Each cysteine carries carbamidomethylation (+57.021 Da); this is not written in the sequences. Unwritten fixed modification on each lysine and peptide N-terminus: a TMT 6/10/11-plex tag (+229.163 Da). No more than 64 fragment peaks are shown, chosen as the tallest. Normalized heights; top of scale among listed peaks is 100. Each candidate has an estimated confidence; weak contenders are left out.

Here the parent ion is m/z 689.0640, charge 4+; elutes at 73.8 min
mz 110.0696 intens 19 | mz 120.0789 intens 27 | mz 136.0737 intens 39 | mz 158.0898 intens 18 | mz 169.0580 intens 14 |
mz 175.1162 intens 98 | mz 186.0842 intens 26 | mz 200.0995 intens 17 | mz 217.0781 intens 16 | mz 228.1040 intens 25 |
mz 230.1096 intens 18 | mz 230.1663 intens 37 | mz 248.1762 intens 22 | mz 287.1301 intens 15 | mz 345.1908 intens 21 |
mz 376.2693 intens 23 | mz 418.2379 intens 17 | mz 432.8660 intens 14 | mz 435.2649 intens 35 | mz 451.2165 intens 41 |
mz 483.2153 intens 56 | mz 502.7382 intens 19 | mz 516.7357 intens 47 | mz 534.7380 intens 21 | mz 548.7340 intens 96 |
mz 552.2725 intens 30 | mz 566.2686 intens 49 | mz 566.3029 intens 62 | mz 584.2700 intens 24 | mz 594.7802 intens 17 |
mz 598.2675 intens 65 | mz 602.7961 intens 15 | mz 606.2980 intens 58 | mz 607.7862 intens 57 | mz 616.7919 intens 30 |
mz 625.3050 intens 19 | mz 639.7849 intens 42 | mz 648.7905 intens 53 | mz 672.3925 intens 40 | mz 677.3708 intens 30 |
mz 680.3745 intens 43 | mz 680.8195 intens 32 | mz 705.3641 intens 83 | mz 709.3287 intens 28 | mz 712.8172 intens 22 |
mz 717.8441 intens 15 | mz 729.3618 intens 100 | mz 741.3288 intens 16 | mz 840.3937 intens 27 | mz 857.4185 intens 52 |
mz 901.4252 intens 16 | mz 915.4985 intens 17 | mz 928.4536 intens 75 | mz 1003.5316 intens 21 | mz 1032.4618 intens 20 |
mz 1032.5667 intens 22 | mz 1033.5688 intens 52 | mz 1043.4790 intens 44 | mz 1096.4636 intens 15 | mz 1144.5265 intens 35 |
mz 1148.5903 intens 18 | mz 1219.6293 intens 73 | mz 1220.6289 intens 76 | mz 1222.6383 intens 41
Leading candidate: MRDM(+15.99)GEMVTQGQTDAQYMFLR - low; or M(+15.99)RDMGEMVTQGQTDAQYMFLR - low
The doubt is over which residue is modified.
Measured neutral mass: 2752.227 Da
Peak annotations under the best match:
ion	m/z
y1	175.1162
y3	435.2649
y4	566.3029
y5	729.3618
y6	857.4185
y7	928.4536
y8	1043.4790
y9	1144.5265
b6++	483.2153
b7	1096.4636
b7++	548.7340
b8++	598.2675
b9++	648.7905
b10++	712.8172
b11++	741.3288
y1-NH3	158.0898
y3-NH3	418.2379
y6-NH3	840.3937
b6-CH4SO	901.4252
b7-CH4SO	1032.4618
b9-H2O++	639.7849
int. QG	186.0842
int. AQ	200.0995
int. TD	217.0781
int. TQ	230.1096
int. TQG	287.1301
immonium F	120.0789
immonium Y	136.0737
tag ion	230.1663
Likely interfering peptide: DFNVPLSISR (2+), giving b3 606.2980, y6 672.3925, b4 705.3641, b6 915.4985, y9 1032.5667

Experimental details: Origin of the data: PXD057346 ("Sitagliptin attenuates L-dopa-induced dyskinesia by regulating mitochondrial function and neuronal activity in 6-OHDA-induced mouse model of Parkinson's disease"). Species of origin: Mus musculus. The sample was digested using trypsin. Spectra were recorded on Orbitrap Exploris 240 using HCD fragmentation.